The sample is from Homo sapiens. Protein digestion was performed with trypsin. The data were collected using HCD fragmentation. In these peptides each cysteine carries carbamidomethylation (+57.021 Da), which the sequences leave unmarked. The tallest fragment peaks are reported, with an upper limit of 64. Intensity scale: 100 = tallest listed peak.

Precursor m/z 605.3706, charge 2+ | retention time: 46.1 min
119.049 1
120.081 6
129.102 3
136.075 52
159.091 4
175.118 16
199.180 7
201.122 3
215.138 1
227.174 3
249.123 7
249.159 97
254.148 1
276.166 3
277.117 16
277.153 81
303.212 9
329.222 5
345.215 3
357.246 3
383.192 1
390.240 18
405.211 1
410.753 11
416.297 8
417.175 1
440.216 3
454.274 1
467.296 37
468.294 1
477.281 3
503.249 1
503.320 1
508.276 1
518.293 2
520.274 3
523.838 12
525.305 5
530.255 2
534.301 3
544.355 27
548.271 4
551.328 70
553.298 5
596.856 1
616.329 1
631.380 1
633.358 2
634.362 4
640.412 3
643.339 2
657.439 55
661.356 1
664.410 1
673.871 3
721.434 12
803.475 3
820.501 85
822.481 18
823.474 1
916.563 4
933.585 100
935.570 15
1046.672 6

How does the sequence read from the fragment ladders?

The precursor sits at m/z 605.3706 with charge 2+, so the neutral mass is 1208.727 Da.

y ions in order from the C-terminus, measured from water plus a proton (19.018):
y1 175.118: +156.100 = R
y2 303.212: +128.094 = K
y3 416.297: +113.085 = L/I
y4 544.355: +128.058 = Q
y5 657.439: +113.084 = L/I
y6 820.501: +163.062 = Y
y7 933.585: +113.084 = L/I
y8 1046.672: +113.087 = L/I
Taking the last y ion from MH+ leaves 163.06 = Y

b ions read from the N-terminal end; the starting point is a proton (1.007):
b2 277.153: +276.146 = a gap that may be L/I + Y (this step gives no order)
b3 390.240: +113.087 = L/I
b4 553.298: +163.058 = Y

So the match is YLLYLQIKR, and its mass works out to 1208.728 Da. The masses do not tell L from I, so that choice is not read from the ladders.

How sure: 0.99
Fragment annotation:
  136.075 Y immonium
  175.118 y1
  199.180 LL-CO internal
  227.174 LL internal
  249.159 a2
  277.153 b2
  303.212 y2
  329.222 y5++
  390.240 b3
  405.211 YLQ internal
  410.753 y6++
  416.297 y3
  467.296 y7++
  503.320 LLYL internal
  518.293 LYLQ internal
  523.838 y8++
  525.305 a4
  544.355 y4
  553.298 b4
  596.856 prec-NH3++
  640.412 y5-NH3
  657.439 y5
  803.475 y6-NH3
  820.501 y6
  916.563 y7-NH3
  933.585 y7
  1046.672 y8